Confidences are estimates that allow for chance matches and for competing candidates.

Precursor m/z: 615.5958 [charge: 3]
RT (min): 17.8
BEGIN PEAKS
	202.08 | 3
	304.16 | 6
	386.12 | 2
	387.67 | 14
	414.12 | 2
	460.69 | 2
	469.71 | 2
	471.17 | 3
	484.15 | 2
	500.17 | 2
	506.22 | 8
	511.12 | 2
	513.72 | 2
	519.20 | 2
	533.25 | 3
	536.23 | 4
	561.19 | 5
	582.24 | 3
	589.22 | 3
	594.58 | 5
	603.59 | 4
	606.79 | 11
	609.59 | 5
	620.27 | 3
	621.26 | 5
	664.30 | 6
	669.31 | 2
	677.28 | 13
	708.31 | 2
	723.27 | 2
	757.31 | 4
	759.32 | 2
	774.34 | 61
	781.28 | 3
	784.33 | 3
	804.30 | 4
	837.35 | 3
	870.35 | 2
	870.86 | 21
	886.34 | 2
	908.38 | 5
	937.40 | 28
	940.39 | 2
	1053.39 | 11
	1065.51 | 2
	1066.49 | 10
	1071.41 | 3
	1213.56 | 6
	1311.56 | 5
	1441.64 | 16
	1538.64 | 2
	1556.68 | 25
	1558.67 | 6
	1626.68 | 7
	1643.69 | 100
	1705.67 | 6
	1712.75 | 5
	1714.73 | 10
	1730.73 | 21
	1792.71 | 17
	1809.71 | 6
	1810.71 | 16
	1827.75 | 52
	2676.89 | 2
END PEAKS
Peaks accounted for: 304.16 [y2 +ER]; 506.22 [y4 +SD]; 620.27 [y5 +N]; 677.28 [y6 +G]; 774.34 [y7 +P]; 387.67 [y7++]; 937.40 [y8 +Y]; 1065.51 [y9 +K]; 533.25 [y9++]; 606.79 [y10++ +F]; 664.30 [y11++ +D]; 1441.64 [y12 +N]; 1556.68 [y13 +D]; 1643.69 [y14 +S]; 1730.73 [y15 +S]; 202.08 [b2 +NS]; 908.38 [b8]; 536.23 [b9++ +Y]; 757.31 [y7-NH3]; 460.69 [y8-NH3++]; 1538.64 [y13-H2O]; 1626.68 [y14-NH3]; 1712.75 [y15-H2O]; 386.12 [b4-H2O]; 500.17 [b5-H2O]; 609.59 [precursor-H2O+++]
Likeliest peptide: NSSDNDFKYPGNSDER
How sure: 99%
Modified residues: none
Formula: C75H109N23O32
Monoisotopic mass: 1843.7609 Da
Intensity explained: 60%
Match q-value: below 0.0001
From protein: Iron complex outermembrane recepter protein (SAMN05444388_10372, A0A1M5KGD8)
Residues: 234-249
Taxon: Flavobacterium johnsoniae
Order not shown by the fragments: S13-D14, E15-R16

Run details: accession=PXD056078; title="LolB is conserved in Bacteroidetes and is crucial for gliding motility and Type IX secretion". This sample is of Flavobacterium johnsoniae origin. The digest was prepared with trypsin. Which instrument? timsTOF Pro.